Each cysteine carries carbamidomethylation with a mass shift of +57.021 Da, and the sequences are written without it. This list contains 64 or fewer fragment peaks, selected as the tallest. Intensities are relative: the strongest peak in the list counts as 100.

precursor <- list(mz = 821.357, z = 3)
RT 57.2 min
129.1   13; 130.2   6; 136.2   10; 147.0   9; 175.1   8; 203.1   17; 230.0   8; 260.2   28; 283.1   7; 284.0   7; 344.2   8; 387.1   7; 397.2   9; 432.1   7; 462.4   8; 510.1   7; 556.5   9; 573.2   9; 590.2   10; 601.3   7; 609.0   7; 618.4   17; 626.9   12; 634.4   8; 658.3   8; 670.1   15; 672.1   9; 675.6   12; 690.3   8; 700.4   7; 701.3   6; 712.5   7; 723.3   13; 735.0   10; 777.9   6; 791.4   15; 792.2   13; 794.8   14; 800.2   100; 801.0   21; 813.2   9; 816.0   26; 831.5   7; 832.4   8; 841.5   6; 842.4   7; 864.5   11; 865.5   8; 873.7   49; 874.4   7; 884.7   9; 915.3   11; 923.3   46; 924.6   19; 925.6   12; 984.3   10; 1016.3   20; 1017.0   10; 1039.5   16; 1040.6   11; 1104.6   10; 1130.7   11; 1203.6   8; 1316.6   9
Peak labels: 129.1 is y1-H2O | 136.2 is immonium Y | 147.0 is y1 | 175.1 is a2 | 203.1 is b2 | 260.2 is y2 | 432.1 is b4 | 462.4 is y4 | 590.2 is a5 | 601.3 is b5-NH3 | 618.4 is b5 | 700.4 is b6-NH3 | 712.5 is b12++ | 723.3 is y6 or y12++ | 800.2 is y14++ | 813.2 is b14++ | 864.5 is b7 or y15-H2O++ | 873.7 is y15++ | 923.3 is y16++ | 924.6 is y8 | 925.6 is y8 isotope | 1016.3 is y17++ | 1039.5 is y9 | 1040.6 is y9 isotope | 1130.7 is y19++ | 1316.6 is y11
Match: SDDNWVM[Oxidation]PGKNYDSNNFSDLK
Probability: 99%
Mods: oxidation on M7; Chemical formula: C105H152N28O39S; Cleavages seen: 12 of 20; Measured neutral mass: 2461.049 Da; Residues whose order the peaks leave open: S1-D2, D3-N4, P8-K10, N11-Y12, N15-F17, S18-D19

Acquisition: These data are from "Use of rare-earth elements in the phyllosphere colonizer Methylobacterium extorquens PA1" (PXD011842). The sample was prepared from Methylorubrum extorquens PA1. Experimental condition: strain: PA1; material: bacterial cells. The proteins had been digested by trypsin. Fragmentation by HCD; spectra measured on Orbitrap Fusion. MS2 resolution: low (0.5 m/z tolerance).